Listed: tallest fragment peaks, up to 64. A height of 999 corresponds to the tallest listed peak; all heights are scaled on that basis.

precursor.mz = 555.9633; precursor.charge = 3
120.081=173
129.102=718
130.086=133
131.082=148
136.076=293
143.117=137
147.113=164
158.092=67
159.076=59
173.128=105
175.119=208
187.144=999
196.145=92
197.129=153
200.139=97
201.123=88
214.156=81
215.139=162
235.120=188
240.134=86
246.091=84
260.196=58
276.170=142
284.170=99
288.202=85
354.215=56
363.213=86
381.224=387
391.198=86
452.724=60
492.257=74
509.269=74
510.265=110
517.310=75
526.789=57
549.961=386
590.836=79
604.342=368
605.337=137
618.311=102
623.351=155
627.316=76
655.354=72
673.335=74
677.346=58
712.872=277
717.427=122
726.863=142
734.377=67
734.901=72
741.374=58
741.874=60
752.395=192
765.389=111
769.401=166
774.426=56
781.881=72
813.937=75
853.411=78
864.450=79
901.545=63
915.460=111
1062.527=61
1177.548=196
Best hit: QLDEKEALISQLTR and a sodium ion in place of a proton (+21.982 Da), position not fixed by the fragments 90%
Source protein: Myosin-7 (Myh7, Q91Z83); Protein's organism: Mus musculus; Neutral mass: 1664.868 Da
Peak assignments: 158.092 y1-NH3, 175.119 y1, 214.156 a2, 276.170 y2, 517.310 y4, 526.789 y9++, 549.961 parent-H2O+++, 590.836 y10++, 604.342 y5, 655.354 y11++, 712.872 y12++, 717.427 y6, 769.401 y13++, 901.545 y8

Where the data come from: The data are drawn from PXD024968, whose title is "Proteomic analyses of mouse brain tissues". The sample was obtained from Mus musculus. Protein cleavage by trypsin. Fragmentation: HCD; instrument: Q Exactive HF.